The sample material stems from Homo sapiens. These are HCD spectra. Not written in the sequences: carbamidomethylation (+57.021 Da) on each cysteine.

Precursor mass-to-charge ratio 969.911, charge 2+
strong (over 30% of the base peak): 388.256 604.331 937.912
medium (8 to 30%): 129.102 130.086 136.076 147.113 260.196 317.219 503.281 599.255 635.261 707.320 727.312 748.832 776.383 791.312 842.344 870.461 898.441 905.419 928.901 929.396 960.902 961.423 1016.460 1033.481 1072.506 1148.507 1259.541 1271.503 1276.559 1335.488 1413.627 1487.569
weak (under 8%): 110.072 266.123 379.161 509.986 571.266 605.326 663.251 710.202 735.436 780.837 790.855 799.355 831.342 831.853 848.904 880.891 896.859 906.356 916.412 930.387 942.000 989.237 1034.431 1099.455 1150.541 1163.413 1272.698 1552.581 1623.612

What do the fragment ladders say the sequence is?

Taking the precursor at m/z 969.911 with its charge of 2+, we get a neutral mass of 1937.807 Da.

y-ion ladder, read starting at the C-terminus, from H2O plus a proton (19.018):
y1 147.113: +128.095 = K
y2 260.196: +113.083 = L/I
y3 317.219: +57.023 = G
y4 388.256: +71.037 = A
y5 503.281: +115.025 = D
y6 604.331: +101.050 = T
y8 776.383: +172.052 = perhaps D + G (order unknown)
y9 905.419: +129.036 = E
y10 1033.481: +128.062 = Q
y11 1148.507: +115.026 = D
y12 1276.559: +128.052 = Q
y13 1413.627: +137.068 = H
Difference between MH+ and the last y ion: 525.19 = residues left unassigned

Start at 1.007 (a proton) and follow the b series from the N-terminus:
b 379.161: +378.154 = residues left unassigned
b 663.251: +284.090 = perhaps H + M(+15.99) (order unknown)
b 791.312: +128.061 = Q
b 1335.488: +544.176 = residues left unassigned

From b 379.161, y 1413.627 and the neutral mass: 147.03 = M(+15.99)

Reading, N- to C-terminus: (378.154 Da)M[+15.9949]HQDQE(172.052 Da)TDAGLK (unresolved stretches are given as masses). Any L could be I.

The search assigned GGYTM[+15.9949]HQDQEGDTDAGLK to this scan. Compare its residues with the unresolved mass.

- GGYT: calculated 378.154, observed 378.154
- GD: calculated 172.048, observed 172.052
Its calculated mass is 1937.806 Da, and the precursor gives 1937.807.

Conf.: 99%
Annotation: 110.07 -> immonium H, 129.10 -> y(1)-H2O, 130.09 -> y(1)-NH3, 136.08 -> immonium Y, 147.11 -> y(1), 260.20 -> y(2), 266.12 -> int. HQ, 317.22 -> y(3), 379.16 -> b(4), 388.26 -> y(4), 503.28 -> y(5), 599.26 -> b(6)-CH4SO, 604.33 -> y(6), 635.26 -> a(6), 663.25 -> b(6), 707.32 -> y(13)²⁺, 727.31 -> b(7)-CH4SO, 748.83 -> y(14)-CH4SO²⁺, 776.38 -> y(8), 780.84 -> y(14)²⁺, 791.31 -> b(7), 842.34 -> b(8)-CH4SO, 896.86 -> b(17)²⁺, 905.42 -> y(9), 937.91 -> p-CH4SO²⁺, 960.90 -> p-H2O²⁺, 1016.46 -> y(10)-NH3, 1033.48 -> y(10), 1148.51 -> y(11), 1259.54 -> y(12)-NH3, 1276.56 -> y(12), 1335.49 -> b(12), 1413.63 -> y(13), 1487.57 -> b(14)-CH4SO